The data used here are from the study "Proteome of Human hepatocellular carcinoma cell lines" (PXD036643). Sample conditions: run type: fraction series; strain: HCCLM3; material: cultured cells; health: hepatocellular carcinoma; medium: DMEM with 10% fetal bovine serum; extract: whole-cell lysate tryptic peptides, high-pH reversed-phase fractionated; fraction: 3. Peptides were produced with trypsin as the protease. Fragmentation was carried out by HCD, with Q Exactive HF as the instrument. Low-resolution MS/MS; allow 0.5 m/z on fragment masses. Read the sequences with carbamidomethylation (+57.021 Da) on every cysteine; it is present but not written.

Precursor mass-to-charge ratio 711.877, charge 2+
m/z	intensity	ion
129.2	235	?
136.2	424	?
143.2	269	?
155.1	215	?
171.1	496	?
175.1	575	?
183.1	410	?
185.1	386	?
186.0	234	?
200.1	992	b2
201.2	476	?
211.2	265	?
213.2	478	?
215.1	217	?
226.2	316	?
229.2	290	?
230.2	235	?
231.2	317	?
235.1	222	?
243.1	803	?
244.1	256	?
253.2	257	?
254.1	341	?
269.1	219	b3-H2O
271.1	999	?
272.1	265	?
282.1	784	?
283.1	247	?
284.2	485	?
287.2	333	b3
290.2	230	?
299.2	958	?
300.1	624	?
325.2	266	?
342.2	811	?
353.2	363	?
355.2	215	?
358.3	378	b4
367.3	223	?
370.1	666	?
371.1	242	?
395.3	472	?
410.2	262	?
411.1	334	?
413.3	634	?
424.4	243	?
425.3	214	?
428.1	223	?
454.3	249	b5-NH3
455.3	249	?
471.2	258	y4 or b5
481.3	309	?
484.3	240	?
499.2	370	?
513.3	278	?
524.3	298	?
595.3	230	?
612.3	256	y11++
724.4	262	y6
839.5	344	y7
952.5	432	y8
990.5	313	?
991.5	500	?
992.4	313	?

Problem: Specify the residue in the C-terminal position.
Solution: Phenylalanine, F.

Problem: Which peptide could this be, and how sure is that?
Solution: QASALIDRPAPHF
Estimated confidence: high, 99%

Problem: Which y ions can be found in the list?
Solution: y6, y7, y8 and y11.